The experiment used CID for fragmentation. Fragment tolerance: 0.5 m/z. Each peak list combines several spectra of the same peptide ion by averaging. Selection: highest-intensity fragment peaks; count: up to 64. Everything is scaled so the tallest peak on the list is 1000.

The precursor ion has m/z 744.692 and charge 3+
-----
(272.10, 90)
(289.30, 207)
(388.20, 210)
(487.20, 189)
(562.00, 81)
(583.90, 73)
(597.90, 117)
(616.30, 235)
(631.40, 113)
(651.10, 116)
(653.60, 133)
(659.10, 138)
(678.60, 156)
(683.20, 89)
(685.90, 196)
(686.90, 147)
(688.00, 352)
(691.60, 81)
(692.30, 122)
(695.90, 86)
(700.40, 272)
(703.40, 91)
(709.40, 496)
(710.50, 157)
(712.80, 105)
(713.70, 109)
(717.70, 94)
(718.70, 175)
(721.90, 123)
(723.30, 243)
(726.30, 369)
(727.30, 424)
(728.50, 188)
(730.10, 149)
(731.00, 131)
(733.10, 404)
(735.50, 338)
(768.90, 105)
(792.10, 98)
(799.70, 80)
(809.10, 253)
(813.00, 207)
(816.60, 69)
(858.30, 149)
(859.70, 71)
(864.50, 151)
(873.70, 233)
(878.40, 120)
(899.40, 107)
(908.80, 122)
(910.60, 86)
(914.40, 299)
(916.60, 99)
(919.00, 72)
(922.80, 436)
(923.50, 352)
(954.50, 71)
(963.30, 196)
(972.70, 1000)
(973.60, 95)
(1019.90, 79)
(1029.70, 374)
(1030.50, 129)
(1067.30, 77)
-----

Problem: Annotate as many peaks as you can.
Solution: y2 +NR at 289.30 | y3 +V at 388.20 | y4 +V at 487.20 | y5 +E at 616.30 | y7 +IE at 858.30 | y11(2+) at 659.10 | y16(2+) at 916.60 | b2 +DR at 272.10 | b11(2+) at 631.40 | b12(2+) +L at 688.00 | b15(2+) +IEE at 873.70 | b16(2+) +V at 922.80 | b17(2+) +V at 972.70 | b18(2+) +N at 1029.70 | y8-NH3 at 954.50 | b8-NH3 at 899.40 | b15-H2O(2+) at 864.50

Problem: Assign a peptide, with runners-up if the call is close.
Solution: DREESEAVTEDLIEEVVNR
Certainty: 0.99
Competing matches: none close

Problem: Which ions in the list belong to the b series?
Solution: b2, b11, b12, b15, b16, b17 and b18.

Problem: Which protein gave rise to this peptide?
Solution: Pre-mRNA-processing protein prp40 (prp40, O14176), residues 507 to 525.

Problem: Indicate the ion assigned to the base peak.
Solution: The peak at m/z 972.70 comes from b17(2+), that is, the first 17 residues (DREESEAVTEDLIEEVV), charge 2+.